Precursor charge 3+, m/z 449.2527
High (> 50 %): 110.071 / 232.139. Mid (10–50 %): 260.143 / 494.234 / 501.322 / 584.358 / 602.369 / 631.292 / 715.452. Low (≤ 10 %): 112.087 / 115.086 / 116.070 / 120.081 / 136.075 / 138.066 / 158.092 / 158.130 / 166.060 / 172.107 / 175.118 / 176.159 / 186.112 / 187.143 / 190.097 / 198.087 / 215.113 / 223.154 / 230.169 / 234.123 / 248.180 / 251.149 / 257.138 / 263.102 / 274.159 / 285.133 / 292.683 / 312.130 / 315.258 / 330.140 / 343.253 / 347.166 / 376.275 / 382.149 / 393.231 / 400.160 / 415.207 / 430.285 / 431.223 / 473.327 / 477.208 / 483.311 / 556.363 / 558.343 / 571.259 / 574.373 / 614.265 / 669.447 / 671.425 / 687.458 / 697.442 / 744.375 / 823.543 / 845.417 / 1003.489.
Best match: [+229.1629]-LSATLPM[+15.9949]DPR, probability 0.55; else [+229.1629]-LSATLP[+15.9949]MDPR, probability 0.15; else [+229.1629]-LSATLPMDP[+15.9949]R, probability 0.15
Source protein: CFA20 domain-containing protein (NEMVEDRAFT_v1g238528, A7RIH0)
Organism: Nematostella vectensis
Precursor neutral mass: 1344.736 Da
Fragment matches for the first candidate: 112.09 Imm-R-NH3, 158.09 y(1)-NH3, 175.12 y(1), 230.17 cleaved tag, 315.26 a(1), 343.25 b(1), 430.29 b(2), 473.33 a(3), 483.31 b(3)-H2O, 501.32 b(3), 574.37 a(4), 584.36 b(4)-H2O, 602.37 b(4), 687.46 a(5), 697.44 b(5)-H2O, 715.45 b(5), 744.38 y(6), 845.42 y(7), 1003.49 y(9)

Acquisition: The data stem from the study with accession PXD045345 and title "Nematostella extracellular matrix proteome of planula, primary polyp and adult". Origin (species): Nematostella vectensis. Mesoglea decellularized with N-lauryl-sarcosinate and water washes; proteins solubilized in 1 M DTT at 90 °C, TCA precipitated, SP3 trypsin digestion, TMT10plex labelling pooled as TMT9plex, offline high pH RP fractionation, LC-MS/MS on Q Exactive. Sample conditions: material: decellularized mesoglea (extracellular matrix). The digestion used trypsin. MS used: Q Exactive.